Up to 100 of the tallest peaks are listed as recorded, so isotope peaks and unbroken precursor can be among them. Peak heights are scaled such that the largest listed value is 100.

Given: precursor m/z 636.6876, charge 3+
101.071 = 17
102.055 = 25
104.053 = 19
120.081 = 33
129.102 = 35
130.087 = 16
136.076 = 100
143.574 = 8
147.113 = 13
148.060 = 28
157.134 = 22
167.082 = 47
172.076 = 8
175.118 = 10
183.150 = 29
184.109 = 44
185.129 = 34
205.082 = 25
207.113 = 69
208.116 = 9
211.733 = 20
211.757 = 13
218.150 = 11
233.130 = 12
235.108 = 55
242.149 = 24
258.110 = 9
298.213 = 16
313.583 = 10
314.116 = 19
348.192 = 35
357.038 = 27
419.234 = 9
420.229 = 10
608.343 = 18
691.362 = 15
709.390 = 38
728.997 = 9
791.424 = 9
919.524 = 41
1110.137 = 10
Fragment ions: 147.113 -> y1 +K; 218.150 -> y2 +A; 608.343 -> y6; 709.390 -> y7 +T; 919.524 -> y9 +PL; 235.108 -> b2 +AY; 348.192 -> b3 +L; 419.234 -> b4 +A; 129.102 -> y1-H2O; 130.087 -> y1-NH3; 207.113 -> a2; 157.134 -> internal LA-CO; 185.129 -> internal LA; 242.149 -> internal LQ; 258.110 -> internal QE; 298.213 -> internal LAL; 101.071 -> immonium Q; 102.055 -> immonium E; 136.076 -> immonium Y; 208.116 -> a2 isotope
Putative peptide: AYLALLQESPLTGYAVAK (0.90)
Modifications: none
Calculated monoisotopic mass: 1907.0404 Da
Backbone bonds with an ion: 8 of 17
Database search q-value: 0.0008
Protein: Uncharacterized protein YrhO (yrhO, O05405)
Protein positions: 21-38
Protein's organism: Bacillus subtilis
Order taken from the database: A1-Y2, L5-S9, P10-L11, G13-V16

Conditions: Sample from Bacillus subtilis subsp. subtilis str. 168. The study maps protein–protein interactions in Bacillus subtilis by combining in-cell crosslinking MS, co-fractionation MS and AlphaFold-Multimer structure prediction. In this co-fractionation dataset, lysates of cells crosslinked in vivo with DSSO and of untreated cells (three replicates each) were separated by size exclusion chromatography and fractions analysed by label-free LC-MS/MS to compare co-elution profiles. Recorded for this sample: strain: 168. Protein digestion was performed with trypsin. Data were collected on Q Exactive.